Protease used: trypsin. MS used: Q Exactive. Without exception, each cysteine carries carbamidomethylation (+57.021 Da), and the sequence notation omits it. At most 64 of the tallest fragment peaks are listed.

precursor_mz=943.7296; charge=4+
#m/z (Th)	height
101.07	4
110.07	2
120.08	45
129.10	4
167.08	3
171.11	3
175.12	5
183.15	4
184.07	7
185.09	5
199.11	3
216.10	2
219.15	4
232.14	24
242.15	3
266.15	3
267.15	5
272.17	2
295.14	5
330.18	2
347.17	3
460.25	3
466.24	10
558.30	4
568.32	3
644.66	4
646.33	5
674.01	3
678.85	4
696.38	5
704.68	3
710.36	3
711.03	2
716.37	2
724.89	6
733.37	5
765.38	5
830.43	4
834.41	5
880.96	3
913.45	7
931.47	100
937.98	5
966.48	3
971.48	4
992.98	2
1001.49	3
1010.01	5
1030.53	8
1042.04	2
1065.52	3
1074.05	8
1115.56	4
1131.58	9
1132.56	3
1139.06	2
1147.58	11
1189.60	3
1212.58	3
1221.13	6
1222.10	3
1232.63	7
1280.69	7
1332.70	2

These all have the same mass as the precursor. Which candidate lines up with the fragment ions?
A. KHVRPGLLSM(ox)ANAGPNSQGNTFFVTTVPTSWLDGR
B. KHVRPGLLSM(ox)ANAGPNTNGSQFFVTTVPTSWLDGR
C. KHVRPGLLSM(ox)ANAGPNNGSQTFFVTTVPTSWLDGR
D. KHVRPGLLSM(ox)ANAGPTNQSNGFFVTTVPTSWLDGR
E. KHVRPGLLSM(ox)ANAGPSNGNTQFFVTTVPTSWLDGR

Choose B, KHVRPGLLSM(ox)ANAGPNTNGSQFFVTTVPTSWLDGR. Matching the b and y ions to the spectrum gives 24 for A, 26 for B, 22 for C, 21 for D and 21 for E.

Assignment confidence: very strong, 98%
Assignments: y8 = 931.47, immonium F = 120.08, y2 = 232.14, b22++ = 1147.58, y8++ = 466.24, y10 = 1131.58, b21++ = 1074.05, y9 = 1030.53, y11 = 1232.63, y8-H2O = 913.45, b14++ = 724.89, b23++ = 1221.13, y6 = 733.37, internal FF = 295.14, y7 = 834.41, b13++ = 696.38, y5 = 646.33, b20++ = 1010.01, internal FF-CO = 267.15, b22+++ = 765.38, y1 = 175.12, b18++ = 937.98, immonium Q = 101.07, b19+++ = 644.66, b16++ = 830.43, internal PT = 199.11, y4 = 460.25, b20-NH3++ = 1001.49, b10++ = 568.32, b21-NH3++ = 1065.52, internal GL = 171.11, y3 = 347.17, b23-NH3++ = 1212.58, b19++ = 966.48, b17++ = 880.96, b22-NH3++ = 1139.06, b21+++ = 716.37, internal NT = 216.10, immonium H = 110.07